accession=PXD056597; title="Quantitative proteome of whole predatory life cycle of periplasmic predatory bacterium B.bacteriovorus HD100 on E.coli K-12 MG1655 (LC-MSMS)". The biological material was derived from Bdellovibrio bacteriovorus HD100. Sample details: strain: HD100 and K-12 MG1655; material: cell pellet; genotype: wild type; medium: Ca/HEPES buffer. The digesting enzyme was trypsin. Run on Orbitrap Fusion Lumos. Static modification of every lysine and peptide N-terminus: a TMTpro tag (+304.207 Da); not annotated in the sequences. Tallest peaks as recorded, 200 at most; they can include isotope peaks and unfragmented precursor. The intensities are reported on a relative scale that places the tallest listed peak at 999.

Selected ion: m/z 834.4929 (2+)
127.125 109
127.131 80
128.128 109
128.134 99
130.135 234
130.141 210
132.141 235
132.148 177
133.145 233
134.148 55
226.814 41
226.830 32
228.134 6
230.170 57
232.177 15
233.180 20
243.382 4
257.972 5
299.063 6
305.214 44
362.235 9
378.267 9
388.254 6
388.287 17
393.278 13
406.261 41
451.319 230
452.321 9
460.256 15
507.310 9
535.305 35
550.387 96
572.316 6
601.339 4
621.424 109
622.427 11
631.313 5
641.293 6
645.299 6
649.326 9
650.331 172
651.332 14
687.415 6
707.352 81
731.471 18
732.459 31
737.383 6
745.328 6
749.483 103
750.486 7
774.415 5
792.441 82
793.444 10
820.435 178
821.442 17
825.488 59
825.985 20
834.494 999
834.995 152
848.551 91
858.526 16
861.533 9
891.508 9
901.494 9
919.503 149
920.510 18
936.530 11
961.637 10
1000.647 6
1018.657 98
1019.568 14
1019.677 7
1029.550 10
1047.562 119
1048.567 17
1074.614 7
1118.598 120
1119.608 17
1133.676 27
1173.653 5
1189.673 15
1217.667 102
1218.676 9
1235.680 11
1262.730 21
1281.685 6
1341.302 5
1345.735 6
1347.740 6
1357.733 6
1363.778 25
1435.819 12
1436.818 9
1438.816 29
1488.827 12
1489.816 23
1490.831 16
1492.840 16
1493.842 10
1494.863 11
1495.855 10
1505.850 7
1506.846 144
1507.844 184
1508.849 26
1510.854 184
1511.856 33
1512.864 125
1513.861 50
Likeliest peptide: TEDGIVQAVK 0.99
PTMs: only the fixed ones | Formula: C61[13C]14H128N14[15N]4O23 | Monoisotopic mass: 1666.9751 Da | Share of listed intensity explained: 79% | Bonds covered: 9 of 9 | Protein: ABC-type dipeptide transport system, ATPase component (dppD, Q6MNM5) | Residues: 18-27 | Protein's organism: Bdellovibrio bacteriovorus | Measured neutral mass: 1666.971 Da | Residues whose order the peaks leave open: none
Fragment ions: 127.13 [reporter ion], 127.13 [reporter ion], 128.13 [reporter ion], 128.13 [reporter ion], 130.14 [reporter ion], 130.14 [reporter ion], 132.14 [reporter ion], 132.15 [reporter ion], 133.15 [reporter ion], 134.15 [reporter ion], 228.13 [VQ internal], 305.21 [whole tag], 378.27 [a1], 406.26 [b1], 451.32 [y1], 452.32 [y1 13C], 507.31 [a2], 535.31 [b2], 550.39 [y2], 621.42 [y3], 622.43 [y3 13C], 650.33 [b3], 651.33 [b3 13C], 707.35 [b4], 731.47 [y4-H2O], 732.46 [y4-NH3], 749.48 [y4], 750.49 [y4 13C], 792.44 [a5], 793.44 [a5 13C], 820.44 [b5], 821.44 [b5 13C], 825.49 [precursor-H2O(2+)], 825.99 [precursor-H2O(2+) 13C], 834.49 [precursor(2+)], 835.00 [precursor(2+) 13C], 848.55 [y5], 891.51 [a6], 901.49 [b6-H2O], 919.50 [b6], 920.51 [b6 13C], 961.64 [y6], 1018.66 [y7], 1019.57 [a7], 1029.55 [b7-H2O], 1047.56 [b7], 1048.57 [b7 13C], 1118.60 [b8], 1119.61 [b8 13C], 1133.68 [y8], 1189.67 [a9], 1217.67 [b9], 1218.68 [b9 13C], 1262.73 [y9]